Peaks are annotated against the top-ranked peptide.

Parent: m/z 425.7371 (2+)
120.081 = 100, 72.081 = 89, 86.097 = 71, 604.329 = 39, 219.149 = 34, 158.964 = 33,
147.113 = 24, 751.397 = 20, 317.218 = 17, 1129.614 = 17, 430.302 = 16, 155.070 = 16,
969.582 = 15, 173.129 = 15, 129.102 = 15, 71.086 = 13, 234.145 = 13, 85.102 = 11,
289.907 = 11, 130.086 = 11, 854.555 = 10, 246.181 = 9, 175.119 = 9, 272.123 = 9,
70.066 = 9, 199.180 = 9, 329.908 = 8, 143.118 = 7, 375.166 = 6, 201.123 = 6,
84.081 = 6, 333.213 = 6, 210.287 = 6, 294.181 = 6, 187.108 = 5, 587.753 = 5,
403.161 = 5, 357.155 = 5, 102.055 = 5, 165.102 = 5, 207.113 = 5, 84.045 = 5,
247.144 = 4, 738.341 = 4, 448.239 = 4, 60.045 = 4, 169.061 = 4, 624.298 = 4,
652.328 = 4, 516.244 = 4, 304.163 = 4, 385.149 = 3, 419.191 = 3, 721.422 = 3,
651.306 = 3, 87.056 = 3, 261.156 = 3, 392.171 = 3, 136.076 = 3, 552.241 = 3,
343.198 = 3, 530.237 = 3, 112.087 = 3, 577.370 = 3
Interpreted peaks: 147.113 = y1; 234.145 = y2; 333.213 = y3; 448.239 = y4; 604.329 = y6; 751.397 = y7; 247.144 = b2; 304.163 = b3; 129.102 = y1-H2O; 130.086 = y1-NH3; 219.149 = a2; 187.108 = VS internal; 272.123 = GVD internal; 419.191 = FGVD internal; 60.045 = imm. S; 72.081 = imm. V; 84.081 = imm. K-NH3; 120.081 = imm. F
Putative peptide: VFGVDVSK (very high, 99%)
Mass error: +0.0 ppm | Explained intensity: 49% | Bond coverage: 7 of 7 | Order taken from the database: none

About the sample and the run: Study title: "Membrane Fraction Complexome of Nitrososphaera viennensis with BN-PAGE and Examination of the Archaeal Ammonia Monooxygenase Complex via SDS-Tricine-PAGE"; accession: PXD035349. The sample was obtained from Nitrososphaera viennensis EN76. The sample: strain: EN76; material: membrane fraction; medium: freshwater medium with ammonium chloride and pyruvate; setting: continuous bioreactor culture; extract: n-dodecyl-beta-D-maltoside solubilised membrane proteins, gel bands. The sample was digested using trypsin. The peptides were measured on Q Exactive HF. Processing: isotope clusters collapsed and converted to charge 1; other peaks left as measured.